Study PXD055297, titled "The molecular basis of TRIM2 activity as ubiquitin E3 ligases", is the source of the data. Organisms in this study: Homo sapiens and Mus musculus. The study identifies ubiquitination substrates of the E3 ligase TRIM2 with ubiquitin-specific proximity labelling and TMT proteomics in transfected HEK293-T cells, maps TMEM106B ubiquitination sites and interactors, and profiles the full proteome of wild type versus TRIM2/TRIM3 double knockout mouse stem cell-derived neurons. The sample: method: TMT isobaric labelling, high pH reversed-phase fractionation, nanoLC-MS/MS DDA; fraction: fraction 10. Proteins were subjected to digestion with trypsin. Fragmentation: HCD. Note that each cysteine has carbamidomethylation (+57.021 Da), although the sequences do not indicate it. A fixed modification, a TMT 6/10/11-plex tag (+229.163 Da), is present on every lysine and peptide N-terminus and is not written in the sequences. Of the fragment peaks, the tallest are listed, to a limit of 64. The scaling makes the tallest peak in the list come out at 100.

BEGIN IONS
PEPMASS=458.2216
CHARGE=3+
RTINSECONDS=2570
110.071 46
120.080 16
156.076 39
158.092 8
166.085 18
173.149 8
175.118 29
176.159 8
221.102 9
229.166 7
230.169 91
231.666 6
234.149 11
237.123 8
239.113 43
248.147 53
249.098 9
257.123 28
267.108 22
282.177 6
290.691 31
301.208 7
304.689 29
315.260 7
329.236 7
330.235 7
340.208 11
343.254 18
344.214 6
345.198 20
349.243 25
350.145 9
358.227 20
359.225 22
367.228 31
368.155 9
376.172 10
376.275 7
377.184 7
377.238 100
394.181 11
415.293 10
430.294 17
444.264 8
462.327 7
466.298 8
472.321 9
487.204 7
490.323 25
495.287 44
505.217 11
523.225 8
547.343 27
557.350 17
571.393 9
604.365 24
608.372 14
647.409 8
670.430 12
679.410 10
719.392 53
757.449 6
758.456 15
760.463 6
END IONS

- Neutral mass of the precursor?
  1371.643 Da, the result of (m/z minus 1.00728) times 3.

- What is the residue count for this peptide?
  It has 10 residues.

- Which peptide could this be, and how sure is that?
  1. FLGGDMEHTH: secure

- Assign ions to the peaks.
  * 156.076 = y1
* 257.123 = y2
* 394.181 = y3
* 523.225 = y4
* 377.238 = b1
* 490.323 = b2
* 547.343 = b3
* 604.365 = b4
* 719.392 = b5
* 239.113 = y2-H2O
* 376.172 = y3-H2O
* 505.217 = y4-H2O
* 349.243 = a1
* 462.327 = a2
* 350.145 = int EHT-H2O
* 368.155 = int EHT
* 110.071 = immonium H
* 120.080 = immonium F
* 230.169 = whole tag

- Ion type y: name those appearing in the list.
  y1, y2, y3 and y4.

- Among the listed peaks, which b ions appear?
  b1, b2, b3, b4 and b5.